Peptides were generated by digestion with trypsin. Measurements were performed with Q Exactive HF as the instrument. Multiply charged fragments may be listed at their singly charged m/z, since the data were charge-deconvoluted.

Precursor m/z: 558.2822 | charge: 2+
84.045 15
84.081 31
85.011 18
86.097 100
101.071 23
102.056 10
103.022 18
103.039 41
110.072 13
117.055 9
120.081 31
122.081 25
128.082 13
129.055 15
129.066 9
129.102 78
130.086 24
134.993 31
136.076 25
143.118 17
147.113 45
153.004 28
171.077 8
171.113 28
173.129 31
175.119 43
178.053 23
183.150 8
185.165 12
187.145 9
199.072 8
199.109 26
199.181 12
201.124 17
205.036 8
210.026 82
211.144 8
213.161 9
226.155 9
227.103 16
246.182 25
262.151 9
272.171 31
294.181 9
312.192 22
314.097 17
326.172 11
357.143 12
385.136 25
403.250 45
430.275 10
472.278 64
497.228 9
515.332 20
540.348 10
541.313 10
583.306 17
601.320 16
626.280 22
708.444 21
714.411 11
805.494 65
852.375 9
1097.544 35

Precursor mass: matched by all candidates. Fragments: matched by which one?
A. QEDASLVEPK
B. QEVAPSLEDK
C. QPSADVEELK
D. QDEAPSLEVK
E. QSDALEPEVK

Answer: E

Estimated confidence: 99%
Identified fragments:
84.05: immonium E-18
84.08: immonium K-17
86.10: immonium L/I
101.07: a(1)
102.06: immonium E
129.10: y(1)-18
130.09: y(1)-17
147.11: y(1)
199.07: b(2)-17
246.18: y(2)
314.10: b(3)-17
326.17: internal-PEV
385.14: b(4)-17
472.28: y(4)
583.31: y(5)-18
601.32: y(5)
626.28: b(6)-18
714.41: y(6)
852.38: b(8)-18